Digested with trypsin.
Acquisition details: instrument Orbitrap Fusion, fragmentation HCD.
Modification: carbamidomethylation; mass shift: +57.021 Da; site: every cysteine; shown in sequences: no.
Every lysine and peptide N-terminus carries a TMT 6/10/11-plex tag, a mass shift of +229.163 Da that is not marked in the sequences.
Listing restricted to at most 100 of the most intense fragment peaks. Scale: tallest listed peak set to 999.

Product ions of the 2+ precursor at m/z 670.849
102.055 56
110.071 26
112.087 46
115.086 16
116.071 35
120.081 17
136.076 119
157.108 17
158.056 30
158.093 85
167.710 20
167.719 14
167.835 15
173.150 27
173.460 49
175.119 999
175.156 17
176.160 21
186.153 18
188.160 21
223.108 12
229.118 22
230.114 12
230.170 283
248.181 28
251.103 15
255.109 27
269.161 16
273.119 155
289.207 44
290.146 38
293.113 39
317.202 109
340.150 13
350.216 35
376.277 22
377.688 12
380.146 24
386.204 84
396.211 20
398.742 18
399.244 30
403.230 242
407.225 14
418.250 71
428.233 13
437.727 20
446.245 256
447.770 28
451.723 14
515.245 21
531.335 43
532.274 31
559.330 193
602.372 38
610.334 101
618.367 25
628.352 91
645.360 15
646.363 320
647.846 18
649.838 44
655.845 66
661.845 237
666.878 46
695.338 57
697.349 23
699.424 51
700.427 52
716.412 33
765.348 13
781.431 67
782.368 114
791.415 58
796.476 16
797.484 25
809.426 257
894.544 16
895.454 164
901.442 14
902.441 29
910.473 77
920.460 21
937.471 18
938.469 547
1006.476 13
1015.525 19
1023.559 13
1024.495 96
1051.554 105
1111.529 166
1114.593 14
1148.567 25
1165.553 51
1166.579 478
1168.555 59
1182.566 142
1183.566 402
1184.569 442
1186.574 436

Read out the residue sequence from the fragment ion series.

A neutral mass of 1339.683 Da follows from the precursor at m/z 670.849 with charge 2+.

The y-ion series, read from the C-terminus, with a start of 19.018 (water plus a proton):
y1 175.119: +156.101 = R
y2 290.146: +115.027 = D
y3 403.230: +113.084 = L/I
y4 532.274: +129.044 = E
y5 695.338: +163.064 = Y
y6 782.368: +87.030 = S
y7 895.454: +113.086 = L/I
y8 1024.495: +129.041 = E
What remains between the final y ion and the whole peptide (MH+)? 316.20 = S with the terminal +229.16

The b series is read from the N-terminus and starts from a proton (1.007):
b1 317.202: +316.195 = S with the terminal +229.16
b2 446.245: +129.043 = E
b3 559.330: +113.085 = L/I
b4 646.363: +87.033 = S
b5 809.426: +163.063 = Y
b6 938.469: +129.043 = E
b7 1051.554: +113.085 = L/I
b8 1166.579: +115.025 = D
Step from the final b ion to the whole peptide (MH+ - H2O): 156.10 = R

The peptide in the match is SELSYELDR, at 1339.682 Da by calculation. The masses do not tell L from I, so that choice is not read from the ladders.

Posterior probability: 99%
Matched peaks: imm. E 102.055; imm. R-17 112.087; imm. Y 136.076; y(1)-18 157.108; y(1)-17 158.093; y(1) 175.119; SY-28 internal 223.108; LD internal 229.118; whole tag 230.170; SY internal 251.103; y(2)-17 273.119; a(1) 289.207; y(2) 290.146; YE internal 293.113; b(1) 317.202; SYE internal 380.146; y(3)-17 386.204; y(3) 403.230; a(2) 418.250; b(2)-18 428.233; b(2) 446.245; y(4)-17 515.245; a(3) 531.335; y(4) 532.274; b(3) 559.330; a(4) 618.367; b(4)-18 628.352; b(4) 646.363; precursor-18(2+) 661.845; y(5) 695.338; y(6)-17 765.348; a(5) 781.431; y(6) 782.368; b(5)-18 791.415; b(5) 809.426; y(7) 895.454; a(6) 910.473; b(6)-18 920.460; b(6) 938.469; y(8)-18 1006.476; a(7) 1023.559; y(8) 1024.495; b(7) 1051.554; b(8)-18 1148.567; b(8) 1166.579